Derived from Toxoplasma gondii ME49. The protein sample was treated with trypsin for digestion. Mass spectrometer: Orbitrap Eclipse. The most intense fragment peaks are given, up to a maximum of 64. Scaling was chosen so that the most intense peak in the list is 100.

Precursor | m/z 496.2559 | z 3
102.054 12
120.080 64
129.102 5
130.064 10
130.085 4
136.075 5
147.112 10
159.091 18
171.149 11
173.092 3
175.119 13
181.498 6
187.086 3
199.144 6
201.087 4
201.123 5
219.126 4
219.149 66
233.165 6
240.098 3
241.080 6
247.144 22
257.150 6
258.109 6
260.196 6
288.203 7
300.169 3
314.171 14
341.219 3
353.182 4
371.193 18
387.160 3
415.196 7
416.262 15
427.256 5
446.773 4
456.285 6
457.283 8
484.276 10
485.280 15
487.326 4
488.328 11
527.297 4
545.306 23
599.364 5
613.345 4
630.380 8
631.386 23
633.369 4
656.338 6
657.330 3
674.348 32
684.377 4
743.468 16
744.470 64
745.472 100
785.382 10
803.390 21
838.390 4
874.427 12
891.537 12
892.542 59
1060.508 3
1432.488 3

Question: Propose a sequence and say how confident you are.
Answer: VVDLWAEEEQLR
Probability correct: 99%
Other contenders: n/a

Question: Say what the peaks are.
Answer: 102.054 = imm. E | 159.091 = imm. W | 171.149 = a_2 | 175.119 = y_1 | 199.144 = b_2 | 288.203 = y_2 | 314.171 = b_3 | 353.182 = internal EQL-18 | 371.193 = internal EQL | 415.196 = internal DLW | 416.262 = y_3 | 427.256 = b_4 | 527.297 = y_4-18 | 545.306 = y_4 | 656.338 = y_5-18 | 674.348 = y_5 | 684.377 = b_6 | 785.382 = y_6-18 | 803.390 = y_6 | 874.427 = y_7 | 1060.508 = y_8

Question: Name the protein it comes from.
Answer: Uncharacterized protein (TGME49_312420, S8EY22), residues 470 to 481.

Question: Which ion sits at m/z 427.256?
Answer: The peak at m/z 427.256 is the ion b_4, which here means the first 4 residues (VVDL), charge 1+.